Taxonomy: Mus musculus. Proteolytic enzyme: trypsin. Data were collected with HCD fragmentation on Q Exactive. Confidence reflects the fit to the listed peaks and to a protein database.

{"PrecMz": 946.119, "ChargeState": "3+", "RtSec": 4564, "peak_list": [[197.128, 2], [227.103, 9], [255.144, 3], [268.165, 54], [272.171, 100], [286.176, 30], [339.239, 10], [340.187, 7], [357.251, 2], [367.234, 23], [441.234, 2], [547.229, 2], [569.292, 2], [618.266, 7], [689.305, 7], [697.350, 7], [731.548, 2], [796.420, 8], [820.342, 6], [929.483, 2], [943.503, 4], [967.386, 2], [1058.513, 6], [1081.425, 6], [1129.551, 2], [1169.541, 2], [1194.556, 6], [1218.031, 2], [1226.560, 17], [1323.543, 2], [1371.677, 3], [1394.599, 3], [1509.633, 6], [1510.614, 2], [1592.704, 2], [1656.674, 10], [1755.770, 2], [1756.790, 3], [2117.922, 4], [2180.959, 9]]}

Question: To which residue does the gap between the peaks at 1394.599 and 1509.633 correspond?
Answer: The gap amounts to 115.034; the matching residue is aspartate (D) at residue mass 115.027.

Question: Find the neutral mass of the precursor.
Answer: A neutral mass of 2835.335 Da follows from (m/z − 1.00728) × 3.

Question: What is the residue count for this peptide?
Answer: The peptide is 24 residues long.

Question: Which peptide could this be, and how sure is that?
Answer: ALTVPELTQQVFDAK(gg)NM(ox)MAAC(cam)DPR (95%)

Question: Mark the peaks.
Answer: 197.128 -> int(VP), 227.103 -> int(PE), 255.144 -> y2-NH3, 268.165 -> b3-H2O, 272.171 -> y2, 286.176 -> b3, 340.187 -> int(PEL), 367.234 -> b4-H2O, 441.234 -> int(PELT), 547.229 -> y4, 569.292 -> int(PELTQ), 618.266 -> y5, 689.305 -> y6, 697.350 -> int(PELTQQ), 820.342 -> y7, 967.386 -> y8, 1081.425 -> y9, 1194.556 -> y20-CH4SO²⁺, 1218.031 -> y20-NH3²⁺, 1226.560 -> y20²⁺, 1323.543 -> y10, 1394.599 -> y11, 1509.633 -> y12, 1592.704 -> y13-CH4SO, 1656.674 -> y13, 1755.770 -> y14

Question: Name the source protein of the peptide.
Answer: Tubulin beta-5 chain (Tubb5, P99024), residues 283 to 306.

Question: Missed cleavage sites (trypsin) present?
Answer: There are none.

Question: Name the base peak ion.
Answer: The identity of the m/z 272.171 peak is y2: the last 2 residues (PR), charge 1+.